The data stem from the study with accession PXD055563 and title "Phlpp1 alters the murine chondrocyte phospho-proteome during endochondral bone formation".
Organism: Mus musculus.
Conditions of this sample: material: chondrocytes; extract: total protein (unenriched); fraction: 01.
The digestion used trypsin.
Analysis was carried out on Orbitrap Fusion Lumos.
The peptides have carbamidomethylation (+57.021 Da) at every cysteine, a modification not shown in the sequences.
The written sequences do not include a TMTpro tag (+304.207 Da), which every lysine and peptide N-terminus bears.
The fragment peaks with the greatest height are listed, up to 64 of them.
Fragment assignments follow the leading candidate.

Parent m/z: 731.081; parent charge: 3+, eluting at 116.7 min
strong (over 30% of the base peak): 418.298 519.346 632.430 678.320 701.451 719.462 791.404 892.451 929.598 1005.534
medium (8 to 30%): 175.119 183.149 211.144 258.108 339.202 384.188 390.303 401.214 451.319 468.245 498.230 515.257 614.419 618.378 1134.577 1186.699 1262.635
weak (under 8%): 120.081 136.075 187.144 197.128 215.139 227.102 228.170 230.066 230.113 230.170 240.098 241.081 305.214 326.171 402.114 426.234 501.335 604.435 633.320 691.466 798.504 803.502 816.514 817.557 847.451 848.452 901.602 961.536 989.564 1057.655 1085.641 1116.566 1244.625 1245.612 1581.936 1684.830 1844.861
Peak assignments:
* 175.119 = y1+
* 401.214 = y3+
* 515.257 = y4+
* 678.320 = y5+
* 791.404 = y6+
* 892.451 = y7+
* 1005.534 = y8+
* 1134.577 = y9+
* 1262.635 = y10+
* 418.298 = b1+
* 519.346 = b2+
* 632.430 = b3+
* 719.462 = b4+
* 816.514 = b5+
* 929.598 = b6+
* 1057.655 = b7+
* 1186.699 = b8+
* 384.188 = y3-NH3+
* 498.230 = y4-NH3+
* 1116.566 = y9-H2O+
* 1244.625 = y10-H2O+
* 1245.612 = y10-NH3+
* 501.335 = b2-H2O+
* 614.419 = b3-H2O+
* 701.451 = b4-H2O+
* 798.504 = b5-H2O+
* 390.303 = a1+
* 604.435 = a3+
* 691.466 = a4+
* 901.602 = a6+
* 183.149 = internal PL-CO
* 187.144 = internal TI-CO
* 197.128 = internal TI-H2O
* 211.144 = internal PL
* 215.139 = internal TI
* 227.102 = internal PE
* 230.113 = internal QE-CO
* 240.098 = internal QE-H2O
* 258.108 = internal QE
* 339.202 = internal PLQ
* 426.234 = internal SPLQ
* 468.245 = internal PLQE
* 136.075 = imm. Y
* 305.214 = intact tag
Matches:
- ITISPLQELTLYNPER	secure, 99%
PTMs: only the fixed ones | Formula: C93[13C]7H164N22[15N]2O30 | Calculated mass: 2190.2221 Da | Share of listed intensity explained: 88% | Bond coverage: 14 of 15 | Measured neutral mass: 2190.221 Da | Residues the ladder does not order: P14-E15